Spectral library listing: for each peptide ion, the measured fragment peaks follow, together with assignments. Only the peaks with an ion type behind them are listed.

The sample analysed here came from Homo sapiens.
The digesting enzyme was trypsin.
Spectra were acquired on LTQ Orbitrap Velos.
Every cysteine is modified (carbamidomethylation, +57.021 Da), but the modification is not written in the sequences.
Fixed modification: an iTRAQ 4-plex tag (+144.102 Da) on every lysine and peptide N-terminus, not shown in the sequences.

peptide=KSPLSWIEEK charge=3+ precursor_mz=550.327
<pre>
ion 145.108: 152 [tag ion]
ion 159.092: 572 [Imm-W]
ion 246.124: 57 [int SW-CO]
ion 252.674: 57 [b2++]
ion 274.119: 90 [int SW]
ion 291.215: 877 [y1]
ion 301.198: 63 [b3++]
ion 357.742: 303 [b4++]
ion 392.252: 366 [b5-H2O++]
ion 401.258: 337 [b5++]
ion 402.248: 200 [y2-H2O]
ion 417.307: 40 [b1]
ion 420.258: 483 [y2]
ion 485.291: 194 [b6-H2O++]
ion 494.297: 240 [b6++]
ion 504.336: 68 [b2]
ion 531.290: 999 [y3-H2O]
ion 544.325: 47 [precursor-H2O+++]
ion 662.384: 565 [y4]
ion 686.481: 80 [a4]
ion 714.478: 150 [b4]
ion 773.514: 52 [a5]
ion 783.497: 349 [b5-H2O]
ion 801.507: 150 [b5]
ion 848.467: 113 [y5]
ion 935.498: 120 [y6]
ion 969.583: 46 [b6-H2O]
</pre>
Confidence: near certain

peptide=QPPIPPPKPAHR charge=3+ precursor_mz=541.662
<pre>
ion 110.071: 511 [Imm-H]
ion 145.107: 490 [tag ion]
ion 167.118: 51 [int PP-CO]
ion 175.119: 424 [y1]
ion 183.149: 124 [int PI-CO]
ion 195.112: 129 [int PP]
ion 211.144: 61 [int PI]
ion 245.172: 152 [a1]
ion 273.168: 416 [b1]
ion 308.197: 154 [int PPI]
ion 425.262: 170 [y6++]
ion 450.942: 36 [y11+++]
ion 451.279: 41 [y11+++ M+1]
ion 473.788: 589 [y7++]
ion 480.267: 266 [y4]
ion 513.805: 42 [y8-NH3++]
ion 522.315: 999 [y8++]
ion 564.365: 82 [int PPPK]
ion 580.357: 325 [b4]
ion 675.910: 244 [y11++]
ion 676.420: 124 [y11++ M+1]
ion 849.517: 290 [y6]
ion 946.573: 186 [y7]
ion 1043.625: 212 [y8]
ion 1253.762: 66 [y10]
</pre>
Confidence: near certain

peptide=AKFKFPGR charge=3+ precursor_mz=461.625
<pre>
ion 112.087: 116 [Imm-R-NH3]
ion 120.081: 97 [Imm-F]
ion 145.109: 404 [tag ion]
ion 157.109: 93 [y1-H2O]
ion 158.093: 127 [y1-NH3]
ion 175.120: 999 [y1]
ion 188.152: 126 [a1]
ion 216.148: 115 [b1]
ion 329.195: 185 [y3]
ion 448.270: 307 [y6++]
ion 454.312: 666 [b4++]
ion 455.625: 116 [precursor-H2O+++]
ion 455.956: 329 [precursor-NH3+++]
ion 476.264: 430 [y4]
ion 488.347: 145 [b2]
ion 527.846: 620 [b5++]
ion 584.371: 465 [y7++]
ion 604.884: 310 [b7++]
ion 748.466: 174 [y5]
ion 895.532: 166 [y6]
</pre>
Confidence: near certain

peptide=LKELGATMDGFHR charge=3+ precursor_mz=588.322
<pre>
ion 104.053: 67 [Imm-M]
ion 110.071: 517 [Imm-H]
ion 120.081: 166 [Imm-F]
ion 145.108: 233 [tag ion]
ion 158.093: 58 [y1-NH3]
ion 175.119: 587 [y1]
ion 205.101: 64 [int GF]
ion 258.194: 71 [b1]
ion 265.699: 91 [b2++]
ion 295.152: 59 [y2-NH3]
ion 312.179: 99 [y2]
ion 330.221: 984 [b3++]
ion 381.672: 58 [y6++]
ion 386.764: 425 [b4++]
ion 402.249: 72 [int KE]
ion 415.274: 760 [b5++]
ion 432.196: 50 [y7++]
ion 450.793: 504 [b6++]
ion 459.249: 50 [y3]
ion 492.312: 382 [b7-H2O++]
ion 501.317: 255 [b7++]
ion 515.332: 64 [int KEL]
ion 516.269: 999 [y4]
ion 530.392: 53 [b2]
ion 582.320: 267 [precursor-H2O+++]
ion 624.350: 205 [b9++]
ion 631.296: 606 [y5]
ion 652.863: 126 [b10++]
ion 659.435: 147 [b3]
ion 753.388: 94 [y12++]
ion 762.336: 367 [y6]
ion 772.520: 92 [b4]
ion 829.542: 172 [b5]
ion 863.385: 250 [y7]
ion 900.580: 138 [b6]
ion 934.422: 69 [y8]
ion 991.443: 163 [y9]
</pre>
Confidence: near certain